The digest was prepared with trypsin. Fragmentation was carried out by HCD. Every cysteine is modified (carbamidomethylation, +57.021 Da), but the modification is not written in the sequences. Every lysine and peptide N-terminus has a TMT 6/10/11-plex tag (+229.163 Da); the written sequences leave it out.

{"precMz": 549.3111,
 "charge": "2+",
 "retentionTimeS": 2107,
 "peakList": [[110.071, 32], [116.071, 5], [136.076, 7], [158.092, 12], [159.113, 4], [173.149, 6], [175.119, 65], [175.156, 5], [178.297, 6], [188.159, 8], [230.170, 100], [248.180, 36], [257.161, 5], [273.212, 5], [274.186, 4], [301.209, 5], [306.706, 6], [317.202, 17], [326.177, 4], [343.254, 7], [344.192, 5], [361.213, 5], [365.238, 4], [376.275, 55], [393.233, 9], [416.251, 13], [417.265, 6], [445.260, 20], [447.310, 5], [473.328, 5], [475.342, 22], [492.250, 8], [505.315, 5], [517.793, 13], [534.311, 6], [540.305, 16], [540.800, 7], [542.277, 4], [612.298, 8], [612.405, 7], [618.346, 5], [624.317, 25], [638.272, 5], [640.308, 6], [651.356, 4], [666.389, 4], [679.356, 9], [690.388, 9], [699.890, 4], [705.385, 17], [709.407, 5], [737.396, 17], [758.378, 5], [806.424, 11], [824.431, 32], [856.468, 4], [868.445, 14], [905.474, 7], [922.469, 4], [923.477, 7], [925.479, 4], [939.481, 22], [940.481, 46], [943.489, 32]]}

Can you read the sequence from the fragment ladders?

Precursor neutral mass is 1096.608 Da (m/z 549.3111, charge state 2+).

y ions read from the C-terminal end; the starting point is water plus a proton (19.018):
y1 175.119: +156.101 = R
y2 274.186: +99.067 = V
y3 361.213: +87.027 = S
y(n) 618.346: +257.133 = tentatively A + W, or R + T, order unknown
y(n) 705.385: +87.039 = S
Final y -> MH+: 392.23 = Y with the terminal +229.16

The b series is read from the N-terminus and starts from a proton (1.007):
b1 393.233: +392.226 = Y with the terminal +229.16
b(n) 624.317: +231.084 = tentatively A + C(+57.02), order unknown
b(n) 737.396: +113.079 = L/I
b(n) 824.431: +87.035 = S
From the final b ion to the full peptide (MH+, water subtracted): 255.17 = tentatively R + V, order unknown

Joining the ladders at b 624.317 and y 618.346: 144.04 = tentatively G + S, order unknown

Combined: YS[144.04]LSVR. These steps give only the mass of each gap. Any L could be I.

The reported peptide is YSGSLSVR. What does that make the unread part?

Gap 144.04 -> GS (144.053)
Calculated mass 1096.608 Da; observed 1096.608 Da.

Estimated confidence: high, 98%
Assigned peaks:
ion	m/z
whole tag	230.170
y1	175.119
b6	824.431
b4	624.317
b5	737.396
y7	705.385
p-H2O(2+)	540.305
y1-NH3	158.092
b6-H2O	806.424
b1	393.233
immonium Y	136.076
b7-H2O	905.474
p-NH3(2+)	540.800
y2-NH3	257.161
a5	709.407
y3-NH3	344.192
y3	361.213
y6	618.346
y2	274.186
a1	365.238